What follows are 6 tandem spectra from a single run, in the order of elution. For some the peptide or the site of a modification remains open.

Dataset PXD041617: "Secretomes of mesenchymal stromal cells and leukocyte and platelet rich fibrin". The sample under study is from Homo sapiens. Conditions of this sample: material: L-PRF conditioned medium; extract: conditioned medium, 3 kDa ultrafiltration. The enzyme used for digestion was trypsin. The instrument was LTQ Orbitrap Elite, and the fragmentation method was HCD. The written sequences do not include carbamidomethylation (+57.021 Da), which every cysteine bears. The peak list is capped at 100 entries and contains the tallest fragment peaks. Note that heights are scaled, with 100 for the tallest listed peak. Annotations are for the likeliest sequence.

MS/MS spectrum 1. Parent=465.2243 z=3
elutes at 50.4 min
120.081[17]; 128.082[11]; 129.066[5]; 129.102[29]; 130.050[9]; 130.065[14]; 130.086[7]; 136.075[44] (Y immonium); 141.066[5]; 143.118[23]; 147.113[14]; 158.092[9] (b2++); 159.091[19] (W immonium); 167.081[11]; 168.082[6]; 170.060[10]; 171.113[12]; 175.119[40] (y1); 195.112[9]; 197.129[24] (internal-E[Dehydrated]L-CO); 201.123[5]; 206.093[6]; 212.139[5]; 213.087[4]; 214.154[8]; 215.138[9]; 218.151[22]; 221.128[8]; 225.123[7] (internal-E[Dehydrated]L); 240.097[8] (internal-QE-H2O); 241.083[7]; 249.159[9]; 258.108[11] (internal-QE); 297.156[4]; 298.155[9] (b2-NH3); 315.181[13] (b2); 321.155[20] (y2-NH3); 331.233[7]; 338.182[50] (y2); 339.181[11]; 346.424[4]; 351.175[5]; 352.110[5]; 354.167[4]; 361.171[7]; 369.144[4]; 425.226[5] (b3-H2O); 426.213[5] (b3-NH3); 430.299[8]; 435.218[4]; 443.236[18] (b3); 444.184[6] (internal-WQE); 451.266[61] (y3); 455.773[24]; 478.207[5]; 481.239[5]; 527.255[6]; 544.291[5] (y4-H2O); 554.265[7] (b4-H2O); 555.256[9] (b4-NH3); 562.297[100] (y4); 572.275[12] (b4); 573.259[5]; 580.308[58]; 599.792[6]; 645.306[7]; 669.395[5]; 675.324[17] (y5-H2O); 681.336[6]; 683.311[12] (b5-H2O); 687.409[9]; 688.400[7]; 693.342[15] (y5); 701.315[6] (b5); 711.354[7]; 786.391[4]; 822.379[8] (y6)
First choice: KWQEEME[Dehydrated]LYR
Confidence: likely
Other contenders: KWQEE[Dehydrated]MELYR (long shot)

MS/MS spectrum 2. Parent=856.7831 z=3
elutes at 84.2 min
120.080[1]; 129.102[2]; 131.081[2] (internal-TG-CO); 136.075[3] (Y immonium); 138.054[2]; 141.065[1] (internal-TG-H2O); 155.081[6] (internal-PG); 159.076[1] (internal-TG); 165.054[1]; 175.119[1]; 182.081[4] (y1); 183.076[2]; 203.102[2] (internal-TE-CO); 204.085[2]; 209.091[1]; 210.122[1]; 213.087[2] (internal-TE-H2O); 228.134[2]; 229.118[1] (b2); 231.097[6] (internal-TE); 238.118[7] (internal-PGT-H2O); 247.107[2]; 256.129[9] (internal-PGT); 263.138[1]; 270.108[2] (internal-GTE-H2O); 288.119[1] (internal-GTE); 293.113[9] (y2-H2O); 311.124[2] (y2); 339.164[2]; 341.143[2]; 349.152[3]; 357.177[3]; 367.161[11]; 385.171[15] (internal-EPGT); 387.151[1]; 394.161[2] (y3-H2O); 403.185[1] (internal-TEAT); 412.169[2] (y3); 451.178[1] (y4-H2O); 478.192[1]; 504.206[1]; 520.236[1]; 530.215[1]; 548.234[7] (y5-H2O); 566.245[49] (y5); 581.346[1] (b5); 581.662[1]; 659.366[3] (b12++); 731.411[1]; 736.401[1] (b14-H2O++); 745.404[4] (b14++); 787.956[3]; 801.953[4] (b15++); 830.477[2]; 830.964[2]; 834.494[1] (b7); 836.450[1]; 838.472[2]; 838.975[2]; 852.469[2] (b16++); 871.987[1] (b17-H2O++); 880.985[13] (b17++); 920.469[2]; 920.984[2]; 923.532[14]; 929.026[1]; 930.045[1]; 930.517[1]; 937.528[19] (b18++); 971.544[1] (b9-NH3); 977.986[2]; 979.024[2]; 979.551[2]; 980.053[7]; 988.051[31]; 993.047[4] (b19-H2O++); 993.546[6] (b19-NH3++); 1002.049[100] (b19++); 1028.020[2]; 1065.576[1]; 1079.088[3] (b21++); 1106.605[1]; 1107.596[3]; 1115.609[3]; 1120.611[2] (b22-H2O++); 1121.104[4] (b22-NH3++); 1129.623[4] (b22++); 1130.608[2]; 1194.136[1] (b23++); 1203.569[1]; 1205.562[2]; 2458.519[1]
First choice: EVVPRPRPGVTEATITGLEPGTEY
Confidence: near certain
Chemical formula: C113H182N30O38 | Calculated monoisotopic mass: 2567.3231 Da | Error: +1.7 ppm | Intensity explained: 69% | Bonds covered: 13 of 23 | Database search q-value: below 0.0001

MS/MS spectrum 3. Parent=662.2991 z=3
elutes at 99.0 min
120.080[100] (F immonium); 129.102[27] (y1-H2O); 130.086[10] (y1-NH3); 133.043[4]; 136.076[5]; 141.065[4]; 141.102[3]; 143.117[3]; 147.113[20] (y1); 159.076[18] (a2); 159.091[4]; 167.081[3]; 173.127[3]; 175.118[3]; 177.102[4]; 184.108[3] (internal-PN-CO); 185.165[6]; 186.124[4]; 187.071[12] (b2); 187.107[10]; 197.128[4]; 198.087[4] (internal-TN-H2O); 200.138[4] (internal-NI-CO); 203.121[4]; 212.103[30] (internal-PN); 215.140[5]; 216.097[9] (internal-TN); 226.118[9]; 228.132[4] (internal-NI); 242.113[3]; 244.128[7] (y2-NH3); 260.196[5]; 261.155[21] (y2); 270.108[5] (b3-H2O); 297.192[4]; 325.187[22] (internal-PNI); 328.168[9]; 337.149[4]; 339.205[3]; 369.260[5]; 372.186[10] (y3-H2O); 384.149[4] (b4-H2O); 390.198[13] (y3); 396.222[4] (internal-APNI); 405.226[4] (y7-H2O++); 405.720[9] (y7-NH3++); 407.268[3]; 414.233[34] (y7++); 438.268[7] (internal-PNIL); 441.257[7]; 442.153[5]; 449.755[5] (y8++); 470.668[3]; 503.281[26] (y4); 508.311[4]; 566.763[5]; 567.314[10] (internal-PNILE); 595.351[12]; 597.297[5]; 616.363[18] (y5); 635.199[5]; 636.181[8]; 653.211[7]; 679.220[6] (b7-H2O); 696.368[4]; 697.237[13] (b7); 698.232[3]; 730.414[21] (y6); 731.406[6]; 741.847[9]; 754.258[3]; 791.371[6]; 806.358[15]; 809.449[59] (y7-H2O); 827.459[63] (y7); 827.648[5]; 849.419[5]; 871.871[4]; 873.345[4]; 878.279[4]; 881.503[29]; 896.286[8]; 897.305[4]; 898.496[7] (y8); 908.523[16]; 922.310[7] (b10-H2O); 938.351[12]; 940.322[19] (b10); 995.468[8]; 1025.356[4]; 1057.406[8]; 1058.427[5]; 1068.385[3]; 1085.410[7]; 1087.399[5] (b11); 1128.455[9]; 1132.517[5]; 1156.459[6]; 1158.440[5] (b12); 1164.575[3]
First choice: DATNVGDEGGFAPNILENK and an aluminium ion in place of three protons (+23.958 Da), position not fixed by the fragments
Confidence: very likely

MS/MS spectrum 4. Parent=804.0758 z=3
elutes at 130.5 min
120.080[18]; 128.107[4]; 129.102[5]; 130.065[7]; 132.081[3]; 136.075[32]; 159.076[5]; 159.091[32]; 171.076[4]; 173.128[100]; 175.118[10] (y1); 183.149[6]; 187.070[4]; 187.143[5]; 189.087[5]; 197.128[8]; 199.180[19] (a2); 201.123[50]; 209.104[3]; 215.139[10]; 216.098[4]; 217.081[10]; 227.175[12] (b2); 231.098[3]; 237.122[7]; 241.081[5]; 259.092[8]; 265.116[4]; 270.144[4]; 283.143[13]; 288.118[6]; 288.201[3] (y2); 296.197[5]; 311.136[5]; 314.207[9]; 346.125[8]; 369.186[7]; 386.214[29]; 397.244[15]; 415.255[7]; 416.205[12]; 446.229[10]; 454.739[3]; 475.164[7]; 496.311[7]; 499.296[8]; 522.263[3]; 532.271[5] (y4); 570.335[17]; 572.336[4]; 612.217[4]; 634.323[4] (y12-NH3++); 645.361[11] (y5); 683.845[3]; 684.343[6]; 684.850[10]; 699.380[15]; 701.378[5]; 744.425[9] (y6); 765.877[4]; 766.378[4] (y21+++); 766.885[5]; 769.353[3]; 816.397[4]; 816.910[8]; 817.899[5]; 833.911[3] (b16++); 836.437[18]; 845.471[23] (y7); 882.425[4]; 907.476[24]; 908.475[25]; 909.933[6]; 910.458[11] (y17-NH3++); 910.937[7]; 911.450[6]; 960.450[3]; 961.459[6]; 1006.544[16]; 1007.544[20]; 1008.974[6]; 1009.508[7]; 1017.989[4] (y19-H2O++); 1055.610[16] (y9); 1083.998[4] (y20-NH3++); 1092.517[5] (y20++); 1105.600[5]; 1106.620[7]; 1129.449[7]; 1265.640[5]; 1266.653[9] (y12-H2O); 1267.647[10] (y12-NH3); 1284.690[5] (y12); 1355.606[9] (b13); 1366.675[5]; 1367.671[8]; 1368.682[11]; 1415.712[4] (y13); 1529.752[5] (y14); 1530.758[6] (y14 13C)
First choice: ILMTDGLHNMGGDPITVIDEIR
Confidence: near certain
Chemical formula: C103H172N28O34S2 | Calculated monoisotopic mass: 2409.2032 Da | Error: +1.0 ppm | Intensity explained: 19% | Bonds covered: 12 of 21 | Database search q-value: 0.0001

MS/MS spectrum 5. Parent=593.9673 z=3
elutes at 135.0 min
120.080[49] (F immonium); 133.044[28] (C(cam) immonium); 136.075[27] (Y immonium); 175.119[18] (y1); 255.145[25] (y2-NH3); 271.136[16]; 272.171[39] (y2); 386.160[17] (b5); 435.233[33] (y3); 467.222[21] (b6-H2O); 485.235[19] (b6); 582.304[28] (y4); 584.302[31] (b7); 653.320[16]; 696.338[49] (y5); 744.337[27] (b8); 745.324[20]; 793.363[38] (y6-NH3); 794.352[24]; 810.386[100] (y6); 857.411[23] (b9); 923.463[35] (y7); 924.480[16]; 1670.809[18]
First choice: SGT[Dehydrated]ASVVCLLNNFYPR
Confidence: long shot
Other contenders: SGTAS[Dehydrated]VVCLLNNFYPR (long shot); S[Dehydrated]GTASVVCLLNNFYPR (long shot)

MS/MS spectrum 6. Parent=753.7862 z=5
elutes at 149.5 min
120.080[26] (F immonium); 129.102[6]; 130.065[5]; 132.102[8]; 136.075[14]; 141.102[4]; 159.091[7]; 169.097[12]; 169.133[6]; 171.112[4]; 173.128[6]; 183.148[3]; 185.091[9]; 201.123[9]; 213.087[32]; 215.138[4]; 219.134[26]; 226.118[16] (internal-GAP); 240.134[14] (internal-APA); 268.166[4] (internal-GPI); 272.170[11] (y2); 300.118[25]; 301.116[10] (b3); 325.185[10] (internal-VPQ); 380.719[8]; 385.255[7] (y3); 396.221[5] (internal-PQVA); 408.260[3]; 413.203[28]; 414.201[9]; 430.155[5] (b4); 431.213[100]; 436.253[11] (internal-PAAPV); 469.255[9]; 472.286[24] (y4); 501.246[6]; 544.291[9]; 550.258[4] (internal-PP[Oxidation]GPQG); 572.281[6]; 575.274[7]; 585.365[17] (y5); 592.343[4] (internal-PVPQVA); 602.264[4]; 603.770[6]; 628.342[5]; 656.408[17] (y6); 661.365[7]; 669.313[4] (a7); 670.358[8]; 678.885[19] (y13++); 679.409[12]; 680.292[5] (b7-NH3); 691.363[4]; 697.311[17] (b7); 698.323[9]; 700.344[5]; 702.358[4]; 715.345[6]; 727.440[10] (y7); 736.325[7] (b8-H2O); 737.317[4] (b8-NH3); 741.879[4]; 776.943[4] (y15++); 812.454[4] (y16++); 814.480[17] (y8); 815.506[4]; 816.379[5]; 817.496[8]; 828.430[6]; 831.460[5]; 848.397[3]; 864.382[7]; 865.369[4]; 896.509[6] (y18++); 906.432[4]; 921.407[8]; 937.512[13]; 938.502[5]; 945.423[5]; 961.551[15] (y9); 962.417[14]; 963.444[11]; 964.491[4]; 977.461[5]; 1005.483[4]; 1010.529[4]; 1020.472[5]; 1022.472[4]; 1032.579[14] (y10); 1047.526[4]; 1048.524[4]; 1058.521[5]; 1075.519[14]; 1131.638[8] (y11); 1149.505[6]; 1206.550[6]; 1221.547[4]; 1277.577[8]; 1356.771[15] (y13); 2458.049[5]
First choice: DGQEGPIGPP[Oxidation]GPQGEQGVEGAPAAPVPQVAFSAALSLPR
Confidence: long shot